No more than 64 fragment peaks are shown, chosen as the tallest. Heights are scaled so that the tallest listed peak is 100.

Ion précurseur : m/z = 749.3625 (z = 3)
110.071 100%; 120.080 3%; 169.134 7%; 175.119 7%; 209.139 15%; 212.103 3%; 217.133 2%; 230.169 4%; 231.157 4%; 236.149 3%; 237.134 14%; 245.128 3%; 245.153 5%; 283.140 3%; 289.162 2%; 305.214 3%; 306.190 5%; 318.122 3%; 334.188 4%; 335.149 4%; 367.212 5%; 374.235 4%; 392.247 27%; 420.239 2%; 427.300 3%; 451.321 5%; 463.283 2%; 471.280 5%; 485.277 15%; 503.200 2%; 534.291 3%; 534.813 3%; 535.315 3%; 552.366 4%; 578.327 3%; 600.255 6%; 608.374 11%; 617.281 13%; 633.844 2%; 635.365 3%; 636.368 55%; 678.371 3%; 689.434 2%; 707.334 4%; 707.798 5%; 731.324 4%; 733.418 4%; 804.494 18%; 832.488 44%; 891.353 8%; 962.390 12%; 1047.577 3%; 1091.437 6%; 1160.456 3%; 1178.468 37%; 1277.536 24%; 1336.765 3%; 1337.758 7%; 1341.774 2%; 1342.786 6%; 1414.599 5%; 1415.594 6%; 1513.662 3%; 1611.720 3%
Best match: (tmtpro)-SPFPVHVSEAC(cam)NPNAC(cam)R
Confidence: 99%
Lower-ranked matches: none close
PTMs: a TMTpro tag on the N-terminus, carbamidomethylation on C11 and carbamidomethylation on C16; Formula: C89[13C]7H149N27[15N]2O29S2; Precursor mass error: -1.6 ppm; Cleavages seen: 13 of 16; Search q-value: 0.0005; Protein: Filamin-C (FLNC, Q14315); Position in protein: 462-478; Protein's organism: Homo sapiens; Residues the ladder does not order: P2-F3, P13-A15
Peaks accounted for: immonium H = 110.071; immonium F = 120.080; y(1)+ = 175.119; internal VH-CO = 209.139; internal NP = 212.103; internal PF-CO = 217.133; internal VH = 237.134; internal PF = 245.128; internal PNA = 283.140; cleaved tag = 305.214; y(2)-NH3+ = 318.122; internal PVH = 334.188; y(2)+ = 335.149; b(1)+ = 392.247; b(6)++ = 485.277; y(4)-NH3+ = 503.200; b(7)++ = 534.813; b(7)++ 13C = 535.315; b(8)++ = 578.327; y(5)-NH3+ = 600.255; a(3)+ = 608.374; y(5)+ = 617.281; b(9)-H2O++ = 633.844; b(3)+ = 636.368; b(10)++ = 678.371; y(12)++ = 707.798; y(6)+ = 731.324; b(4)+ = 733.418; a(5)+ = 804.494; b(5)+ = 832.488; y(7)+ = 891.353; y(8)+ = 962.390; y(9)+ = 1091.437; y(10)-H2O+ = 1160.456; y(10)+ = 1178.468; y(11)+ = 1277.536; y(12)+ = 1414.599; y(12)+ 13C = 1415.594; y(13)+ = 1513.662

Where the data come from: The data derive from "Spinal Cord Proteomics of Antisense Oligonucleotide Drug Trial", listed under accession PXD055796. The sample is from Homo sapiens. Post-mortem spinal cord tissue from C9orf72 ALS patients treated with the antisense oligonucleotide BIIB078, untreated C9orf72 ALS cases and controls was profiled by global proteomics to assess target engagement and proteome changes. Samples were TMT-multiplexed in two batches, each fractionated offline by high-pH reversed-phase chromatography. The sample: run type: fraction series; material: spinal cord tissue; extract: high-pH reversed-phase peptide fraction; fraction: 86. The peptides come from proteins digested with trypsin. Which instrument and fragmentation? Orbitrap Astral and HCD.